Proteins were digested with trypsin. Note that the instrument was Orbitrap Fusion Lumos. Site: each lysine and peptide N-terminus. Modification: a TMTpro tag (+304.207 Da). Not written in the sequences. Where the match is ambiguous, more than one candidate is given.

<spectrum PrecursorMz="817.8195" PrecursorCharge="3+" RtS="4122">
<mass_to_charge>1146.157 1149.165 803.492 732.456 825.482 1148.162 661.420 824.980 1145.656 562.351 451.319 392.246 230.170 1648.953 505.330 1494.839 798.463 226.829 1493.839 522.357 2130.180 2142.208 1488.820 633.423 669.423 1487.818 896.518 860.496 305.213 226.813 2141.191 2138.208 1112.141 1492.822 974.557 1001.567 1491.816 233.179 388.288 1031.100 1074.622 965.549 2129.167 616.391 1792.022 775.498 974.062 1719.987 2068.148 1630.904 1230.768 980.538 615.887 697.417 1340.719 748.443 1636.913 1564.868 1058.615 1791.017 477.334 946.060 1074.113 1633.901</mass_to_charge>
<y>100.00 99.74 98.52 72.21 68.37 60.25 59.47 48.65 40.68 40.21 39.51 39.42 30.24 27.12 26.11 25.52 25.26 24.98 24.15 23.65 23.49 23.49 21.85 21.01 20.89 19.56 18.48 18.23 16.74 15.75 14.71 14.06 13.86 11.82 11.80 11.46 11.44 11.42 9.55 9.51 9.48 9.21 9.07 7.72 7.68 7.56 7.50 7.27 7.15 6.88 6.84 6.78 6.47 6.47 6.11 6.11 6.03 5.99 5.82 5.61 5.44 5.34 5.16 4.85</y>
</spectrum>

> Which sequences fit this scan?
SLGVAAPGTYKEFAK
Probability: 99%
Other possibilities: none found

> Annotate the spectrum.
305.213 = tag ion, 392.246 = b1, 451.319 = y1, 477.334 = a2, 505.330 = b2, 522.357 = y2, 562.351 = b3, 615.887 = y5^2, 616.391 = y5^2 isotope, 633.423 = a4, 661.420 = b4, 669.423 = y3, 697.417 = y6^2, 732.456 = b5, 775.498 = a6, 798.463 = y4, 803.492 = b6, 824.980 = y9^2, 825.482 = y9^2 isotope, 860.496 = y10^2, 965.549 = b13^2, 974.062 = y13^2, 974.557 = y13^2 isotope, 980.538 = PGTYKE internal, 1058.615 = b9, 1230.768 = y5, 1648.953 = y9, 1719.987 = y10, 1791.017 = y11, 1792.022 = y11 isotope

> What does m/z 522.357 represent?
The signal at m/z 522.357 corresponds to y2, namely the last 2 residues (AK), charge 1+.

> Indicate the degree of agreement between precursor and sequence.
The calculated m/z is 817.8191, so the error is +0.5 ppm.

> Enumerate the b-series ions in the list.
b1, b2, b3, b4, b5, b6, b9 and b13.

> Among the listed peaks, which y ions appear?
y1, y2, y3, y4, y5, y6, y9, y10, y11 and y13.